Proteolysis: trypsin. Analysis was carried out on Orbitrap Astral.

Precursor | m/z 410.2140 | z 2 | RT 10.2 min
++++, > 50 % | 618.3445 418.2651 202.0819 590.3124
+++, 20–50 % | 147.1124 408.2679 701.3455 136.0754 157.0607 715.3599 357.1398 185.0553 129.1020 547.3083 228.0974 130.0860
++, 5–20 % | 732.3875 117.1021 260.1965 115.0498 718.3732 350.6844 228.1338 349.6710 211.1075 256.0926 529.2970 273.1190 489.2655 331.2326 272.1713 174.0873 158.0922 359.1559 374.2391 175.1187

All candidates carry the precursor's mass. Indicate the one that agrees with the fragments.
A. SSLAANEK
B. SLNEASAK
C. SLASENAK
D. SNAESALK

D (SNAESALK). Tally of matched b and y ions: 2 for A, 2 for B, 2 for C and 9 for D.

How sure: 99%
Interpreted peaks: 147.1124 is y(1), 260.1965 is y(2), 331.2326 is y(3), 418.2651 is y(4), 547.3083 is y(5), 618.3445 is y(6), 732.3875 is y(7), 202.0819 is b(2), 273.1190 is b(3), 129.1020 is y(1)-H2O, 130.0860 is y(1)-NH3, 529.2970 is y(5)-H2O, 715.3599 is y(7)-NH3, 185.0553 is b(2)-NH3, 256.0926 is b(3)-NH3, 174.0873 is a(2), 359.1559 is int. AESA